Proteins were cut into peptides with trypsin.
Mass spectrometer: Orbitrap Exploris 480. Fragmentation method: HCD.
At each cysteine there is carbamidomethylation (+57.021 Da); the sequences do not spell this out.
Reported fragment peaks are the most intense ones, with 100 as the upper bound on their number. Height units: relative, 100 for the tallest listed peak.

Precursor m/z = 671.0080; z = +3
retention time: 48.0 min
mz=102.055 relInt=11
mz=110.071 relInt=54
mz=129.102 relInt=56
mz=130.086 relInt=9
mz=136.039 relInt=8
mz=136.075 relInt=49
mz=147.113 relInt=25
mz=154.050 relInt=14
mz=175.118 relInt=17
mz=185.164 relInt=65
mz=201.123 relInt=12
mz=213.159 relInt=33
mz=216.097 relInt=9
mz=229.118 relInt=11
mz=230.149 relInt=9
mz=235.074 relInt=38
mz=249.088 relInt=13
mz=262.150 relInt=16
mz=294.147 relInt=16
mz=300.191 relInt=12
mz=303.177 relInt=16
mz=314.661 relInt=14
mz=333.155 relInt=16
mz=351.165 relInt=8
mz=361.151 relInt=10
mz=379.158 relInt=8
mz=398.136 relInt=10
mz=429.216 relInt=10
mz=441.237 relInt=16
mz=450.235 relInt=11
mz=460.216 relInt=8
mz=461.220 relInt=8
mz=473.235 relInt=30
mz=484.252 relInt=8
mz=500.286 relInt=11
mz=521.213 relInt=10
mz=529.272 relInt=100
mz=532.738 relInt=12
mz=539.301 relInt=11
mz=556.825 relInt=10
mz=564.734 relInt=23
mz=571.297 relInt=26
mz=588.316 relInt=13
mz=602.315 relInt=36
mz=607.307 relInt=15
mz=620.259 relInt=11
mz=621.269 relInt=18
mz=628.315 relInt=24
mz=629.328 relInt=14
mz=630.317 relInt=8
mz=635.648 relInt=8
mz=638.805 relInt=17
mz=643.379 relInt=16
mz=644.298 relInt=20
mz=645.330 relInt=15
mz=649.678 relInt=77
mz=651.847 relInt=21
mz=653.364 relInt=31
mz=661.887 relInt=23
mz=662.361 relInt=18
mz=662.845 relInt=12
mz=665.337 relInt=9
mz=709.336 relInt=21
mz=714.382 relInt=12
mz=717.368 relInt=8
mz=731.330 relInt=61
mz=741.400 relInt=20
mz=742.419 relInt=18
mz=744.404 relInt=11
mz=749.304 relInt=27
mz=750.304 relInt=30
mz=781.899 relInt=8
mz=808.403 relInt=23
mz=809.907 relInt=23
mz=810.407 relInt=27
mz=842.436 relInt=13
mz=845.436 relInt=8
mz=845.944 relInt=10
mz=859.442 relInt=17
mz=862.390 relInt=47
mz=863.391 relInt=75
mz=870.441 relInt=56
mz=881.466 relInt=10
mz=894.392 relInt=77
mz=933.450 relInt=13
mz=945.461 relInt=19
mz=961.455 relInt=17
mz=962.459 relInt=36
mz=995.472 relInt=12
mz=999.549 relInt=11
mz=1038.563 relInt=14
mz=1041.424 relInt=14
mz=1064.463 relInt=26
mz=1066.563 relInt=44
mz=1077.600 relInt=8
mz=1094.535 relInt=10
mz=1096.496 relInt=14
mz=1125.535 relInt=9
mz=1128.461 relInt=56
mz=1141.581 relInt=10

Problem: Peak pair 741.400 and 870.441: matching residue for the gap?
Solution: A residue mass of 129.043, that of glutamate (E), matches the observed gap of 129.041.

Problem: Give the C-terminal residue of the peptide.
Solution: Lysine [K].

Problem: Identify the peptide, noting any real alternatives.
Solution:
#1 SRGQQAIEPVHVMQGVM(+15.99)K, very high

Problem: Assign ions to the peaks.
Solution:
m/z 102.055: E immonium
m/z 110.071: H immonium
m/z 129.102: y_1-18
m/z 130.086: y_1-17
m/z 147.113: y_1
m/z 230.149: y_2-64
m/z 294.147: y_2
m/z 314.661: b_6^2
m/z 429.216: b_4
m/z 441.237: y_8-64^2
m/z 450.235: y_4
m/z 473.235: y_8^2
m/z 484.252: b_9^2
m/z 571.297: y_10^2
m/z 602.315: b_11^2
m/z 628.315: b_6
m/z 649.678: precursor-64^3
m/z 651.847: b_12^2
m/z 665.337: precursor-17^3
m/z 709.336: y_6
m/z 717.368: b_13^2
m/z 741.400: b_7
m/z 744.404: y_7-64
m/z 808.403: y_7
m/z 809.907: b_15^2
m/z 810.407: b_15^2 13C
m/z 859.442: b_16^2
m/z 870.441: b_8
m/z 881.466: y_8-64
m/z 945.461: y_8
m/z 1038.563: a_10
m/z 1066.563: b_10
m/z 1141.581: y_10
Looks chimeric with: VLSM(+15.99)YSDPEQR, 2+, precursor 670.81. Ions: y_1 175.118, b_2 213.159, b_3 300.191, y_2 303.177, y_4 529.272, y_5 644.298, y_6 731.330, y_7 894.392, y_8 1041.424, y_9 1128.461